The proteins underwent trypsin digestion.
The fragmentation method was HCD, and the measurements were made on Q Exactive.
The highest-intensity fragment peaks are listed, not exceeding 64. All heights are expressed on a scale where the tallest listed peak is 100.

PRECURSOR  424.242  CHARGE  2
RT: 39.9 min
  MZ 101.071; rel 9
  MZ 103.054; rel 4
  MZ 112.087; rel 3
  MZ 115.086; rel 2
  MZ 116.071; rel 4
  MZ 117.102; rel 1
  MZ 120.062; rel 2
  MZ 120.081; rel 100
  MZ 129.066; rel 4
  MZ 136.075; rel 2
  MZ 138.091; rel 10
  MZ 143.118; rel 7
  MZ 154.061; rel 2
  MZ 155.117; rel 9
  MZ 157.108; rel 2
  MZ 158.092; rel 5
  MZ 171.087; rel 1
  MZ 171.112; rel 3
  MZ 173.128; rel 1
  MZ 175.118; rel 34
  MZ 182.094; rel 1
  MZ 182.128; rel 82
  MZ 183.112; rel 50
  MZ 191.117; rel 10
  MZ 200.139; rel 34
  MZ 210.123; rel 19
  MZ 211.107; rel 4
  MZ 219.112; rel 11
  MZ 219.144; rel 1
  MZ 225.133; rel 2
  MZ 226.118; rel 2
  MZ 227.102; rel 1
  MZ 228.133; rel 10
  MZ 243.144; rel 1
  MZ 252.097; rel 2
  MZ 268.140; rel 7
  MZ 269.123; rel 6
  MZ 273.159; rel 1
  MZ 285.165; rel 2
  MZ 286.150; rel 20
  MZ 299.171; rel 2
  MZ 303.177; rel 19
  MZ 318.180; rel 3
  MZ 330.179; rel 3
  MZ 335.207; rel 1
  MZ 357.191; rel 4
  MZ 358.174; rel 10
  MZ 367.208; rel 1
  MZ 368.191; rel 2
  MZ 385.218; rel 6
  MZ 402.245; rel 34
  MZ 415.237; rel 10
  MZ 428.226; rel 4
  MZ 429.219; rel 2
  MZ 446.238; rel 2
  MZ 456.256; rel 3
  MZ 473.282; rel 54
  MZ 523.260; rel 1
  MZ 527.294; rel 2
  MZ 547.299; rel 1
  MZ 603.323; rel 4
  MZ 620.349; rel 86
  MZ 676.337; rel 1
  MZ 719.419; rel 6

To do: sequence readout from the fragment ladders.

The precursor's neutral mass is 846.469 Da, given m/z 424.242 and charge 2+.

y ions: C-terminus first, starting mass water plus a proton (19.018):
y1 175.118: +156.100 = R
y2 303.177: +128.059 = Q
y3 402.245: +99.068 = V
y4 473.282: +71.037 = A
y5 620.349: +147.067 = F
y6 719.419: +99.070 = V
From the final y ion to the full peptide (MH+): 128.06 = Q

b ladder, starting at 1.007 for a proton, read from the N-terminus:
b2 228.133: +227.126 = a gap, perhaps A + R, or L/I + N, or Q + V
b4 446.238: +218.105 = a gap, perhaps A + F
Mass difference, last b ion to MH+ minus H2O: 383.23 = unidentified residues

The peptide matched here is QVFAVQR; its mass is calculated as 846.471 Da.

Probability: 0.99
Annotated peaks: 101.071 a1 | 112.087 Imm-R-NH3 | 120.081 Imm-F | 143.118 int(AV-CO) | 157.108 y1-H2O | 158.092 y1-NH3 | 171.112 int(AV) | 175.118 y1 | 191.117 int(FA-CO) | 200.139 a2 | 210.123 b2-H2O | 211.107 b2-NH3 | 219.112 int(FA) | 228.133 b2 | 285.165 y2-H2O | 286.150 y2-NH3 | 299.171 int(AVQ) | 303.177 y2 | 318.180 int(VFA) | 357.191 b3-H2O | 358.174 b3-NH3 | 385.218 y3-NH3 | 402.245 y3 | 415.237 p-H2O++ | 428.226 b4-H2O | 446.238 b4 | 456.256 y4-NH3 | 473.282 y4 | 527.294 b5-H2O | 603.323 y5-NH3 | 620.349 y5 | 719.419 y6